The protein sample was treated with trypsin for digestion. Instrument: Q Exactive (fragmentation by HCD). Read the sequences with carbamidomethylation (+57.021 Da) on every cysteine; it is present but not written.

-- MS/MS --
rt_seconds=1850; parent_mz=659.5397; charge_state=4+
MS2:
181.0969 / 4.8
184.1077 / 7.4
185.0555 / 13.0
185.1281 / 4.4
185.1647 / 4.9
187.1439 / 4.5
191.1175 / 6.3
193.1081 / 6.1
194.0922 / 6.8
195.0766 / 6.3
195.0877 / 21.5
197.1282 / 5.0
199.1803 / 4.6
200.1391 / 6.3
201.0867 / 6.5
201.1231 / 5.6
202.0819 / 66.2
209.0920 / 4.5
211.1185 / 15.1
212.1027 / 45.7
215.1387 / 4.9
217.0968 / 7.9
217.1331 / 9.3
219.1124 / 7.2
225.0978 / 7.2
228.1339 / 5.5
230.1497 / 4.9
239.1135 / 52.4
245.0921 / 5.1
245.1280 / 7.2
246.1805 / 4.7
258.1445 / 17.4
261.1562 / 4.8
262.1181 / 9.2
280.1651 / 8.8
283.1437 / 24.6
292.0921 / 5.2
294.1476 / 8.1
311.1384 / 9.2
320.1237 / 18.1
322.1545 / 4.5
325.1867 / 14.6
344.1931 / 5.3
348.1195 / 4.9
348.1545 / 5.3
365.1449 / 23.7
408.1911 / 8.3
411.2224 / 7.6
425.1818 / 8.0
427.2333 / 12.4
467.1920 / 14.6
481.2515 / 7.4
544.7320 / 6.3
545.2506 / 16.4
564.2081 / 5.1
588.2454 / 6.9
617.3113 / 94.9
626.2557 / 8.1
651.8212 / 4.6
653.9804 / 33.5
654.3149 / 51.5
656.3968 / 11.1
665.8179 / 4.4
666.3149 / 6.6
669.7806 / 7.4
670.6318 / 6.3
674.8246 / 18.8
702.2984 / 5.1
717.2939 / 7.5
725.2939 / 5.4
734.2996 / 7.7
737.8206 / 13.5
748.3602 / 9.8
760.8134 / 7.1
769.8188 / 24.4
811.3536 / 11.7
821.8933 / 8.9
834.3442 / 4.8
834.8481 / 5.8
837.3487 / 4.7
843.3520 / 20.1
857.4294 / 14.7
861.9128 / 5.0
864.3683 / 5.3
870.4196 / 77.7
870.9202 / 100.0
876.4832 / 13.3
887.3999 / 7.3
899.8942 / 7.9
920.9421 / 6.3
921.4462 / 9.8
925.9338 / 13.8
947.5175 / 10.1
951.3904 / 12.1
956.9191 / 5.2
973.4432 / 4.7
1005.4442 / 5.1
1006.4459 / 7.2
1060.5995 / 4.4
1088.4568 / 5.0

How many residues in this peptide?
Length: 22 residues.

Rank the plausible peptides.
* SNYFNPNLFAEYSHSFGDHNM(ox)K 99%

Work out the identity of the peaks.
b2 = 202.08 | y13 2+ = 769.82 | b3 = 365.14 | y14 2+ = 843.35 | FGD internal = 320.12 | y4 = 545.25 | PNL internal = 325.19 | y8-H2O 2+ = 467.19 | y13-CH4SO 2+ = 737.82 | b2-NH3 = 185.06 | y8 = 951.39 | y14-CH4SO 2+ = 811.35 | y3 = 408.19 | y2 = 294.15 | b5 = 626.26 | NYF internal = 425.18 | y15 2+ = 899.89 | y12 2+ = 734.30 | y6 = 717.29 | y4-CH4SO = 481.25 | y11 2+ = 669.78 | y8-CH4SO = 887.40 | y13-H2O 2+ = 760.81 | y10 2+ = 588.25 | y9 2+ = 544.73 | y17 3+ = 670.63 | y14-NH3 2+ = 834.85 | y12-H2O 2+ = 725.29 | y3-CH4SO = 344.19 | FAE internal = 348.15 | y7 = 864.37 | y16 2+ = 956.92 | y17 2+ = 1005.44 | y12-CH4SO 2+ = 702.30 | y9 = 1088.46 | b3-NH3 = 348.12 | y2-CH4SO = 230.15 | b7 = 837.35 | y17-CH4SO 2+ = 973.44

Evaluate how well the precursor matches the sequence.
The mass error is +2.4 ppm, as the calculated m/z is 659.5381.

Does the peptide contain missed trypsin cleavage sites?
Missed sites: 0.